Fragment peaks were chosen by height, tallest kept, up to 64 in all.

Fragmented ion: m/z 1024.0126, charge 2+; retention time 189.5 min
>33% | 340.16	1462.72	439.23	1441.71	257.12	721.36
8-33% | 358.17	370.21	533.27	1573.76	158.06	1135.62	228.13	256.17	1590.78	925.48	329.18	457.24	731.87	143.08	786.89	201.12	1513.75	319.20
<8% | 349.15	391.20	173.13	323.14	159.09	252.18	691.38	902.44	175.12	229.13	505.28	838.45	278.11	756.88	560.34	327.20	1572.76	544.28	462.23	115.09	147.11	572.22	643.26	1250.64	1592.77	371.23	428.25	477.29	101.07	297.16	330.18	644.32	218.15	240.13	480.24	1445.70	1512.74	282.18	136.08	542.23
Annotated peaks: 147.11 is y1+, 218.15 is y2+, 319.20 is y3+, 560.34 is y5+, 691.38 is y6+, 838.45 is y7+, 925.48 is y8+, 1135.62 is y10+, 1250.64 is y11+, 1462.72 is y13+, 731.87 is y13++, 1590.78 is y14+, 158.06 is b1+, 257.12 is b2+, 358.17 is b3+, 457.24 is b4+, 201.12 is y2-NH3+, 1445.70 is y13-NH3+, 1572.76 is y14-H2O+, 1573.76 is y14-NH3+, 786.89 is y14-H2O++, 340.16 is b3-H2O+, 439.23 is b4-H2O+, 229.13 is a2+, 330.18 is a3+, 228.13 is int. VQ, 329.18 is int. TVQ, 428.25 is int. VTVQ, 101.07 is imm(Q)
Matches:
- [Carbamyl]-NVTVQPDDPISFMQLTAK, very strong
Theoretical neutral mass: 2046.0092 Da
Precursor error: +0.7 ppm
Share of listed intensity explained: 65%
Cleavages seen: 14 of 17
Protein's organism: Homo sapiens
Observed mass: 2046.011 Da
Residues whose order the peaks leave open: P6-D7, P9-I10, Q14-L15

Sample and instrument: Sample source (organism): Homo sapiens. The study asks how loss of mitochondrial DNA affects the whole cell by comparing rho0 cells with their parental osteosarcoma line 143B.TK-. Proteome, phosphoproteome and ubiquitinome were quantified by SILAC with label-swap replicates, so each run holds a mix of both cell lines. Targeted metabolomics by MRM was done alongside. Experimental condition: material: cells; strain: 143B.TK- and its rho0 derivative (mixed); method: SILAC labelling, Q Exactive; silac mix: rho0 cells versus parental 143B.TK- cells. Peptides were produced with trypsin as the protease. Ion dissociation was performed by HCD.